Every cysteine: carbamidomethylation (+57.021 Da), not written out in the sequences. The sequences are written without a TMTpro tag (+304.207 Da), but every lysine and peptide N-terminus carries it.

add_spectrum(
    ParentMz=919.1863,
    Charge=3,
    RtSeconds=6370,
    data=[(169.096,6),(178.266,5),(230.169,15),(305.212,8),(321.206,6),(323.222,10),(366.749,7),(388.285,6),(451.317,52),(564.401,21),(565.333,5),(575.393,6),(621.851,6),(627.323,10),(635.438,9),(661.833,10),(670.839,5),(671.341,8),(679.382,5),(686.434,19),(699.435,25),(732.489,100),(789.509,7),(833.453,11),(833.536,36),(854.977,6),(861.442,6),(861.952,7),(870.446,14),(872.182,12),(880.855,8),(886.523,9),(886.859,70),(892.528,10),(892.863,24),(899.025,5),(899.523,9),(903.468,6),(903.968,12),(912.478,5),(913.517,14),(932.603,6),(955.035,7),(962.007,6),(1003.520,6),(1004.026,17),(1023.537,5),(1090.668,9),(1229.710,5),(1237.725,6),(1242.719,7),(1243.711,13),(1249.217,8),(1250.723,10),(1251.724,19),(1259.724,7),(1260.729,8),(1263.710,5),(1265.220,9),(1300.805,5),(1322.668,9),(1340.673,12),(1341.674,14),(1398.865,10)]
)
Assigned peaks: y1 451.317 | y2 564.401 | y3 635.438 | y4 732.489 | y4^2 366.749 | y5 833.536 | y6 932.603 | y8 1090.668 | y10 1300.805 | y11^2 699.435 | b6 1023.537 | b13^2 861.952 | b14^2 912.478 | b15^2 962.007 | b3-H3PO4 686.434 | b8-H2O^2 627.323 | b9-H2O 1340.673 | b9-H2O^2 670.839 | b10-H3PO4^2 679.382 | b14-H2O^2 903.468 | b14-NH3^2 903.968 | b16-H2O^2 1003.520 | b16-NH3^2 1004.026 | parent-H3PO4^3 886.523 | internal PA 169.096 | internal PPIGTV 565.333 | cleaved tag 305.212 | b9-H2O^2 iso1 671.341 | b9-H2O iso1 1341.674
What it could be:
  RRS(+79.97)PAAFTSPPIGTVTPALK	very low, 25%
  RRSPAAFTS(+79.97)PPIGTVTPALK	very low, 20%
  other	low, 55%
Neutral mass: 2754.537 Da

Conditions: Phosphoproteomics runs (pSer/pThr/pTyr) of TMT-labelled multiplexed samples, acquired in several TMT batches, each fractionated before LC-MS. Conditions of this sample: fraction: 1. Digested with trypsin. Fragmentation | HCD.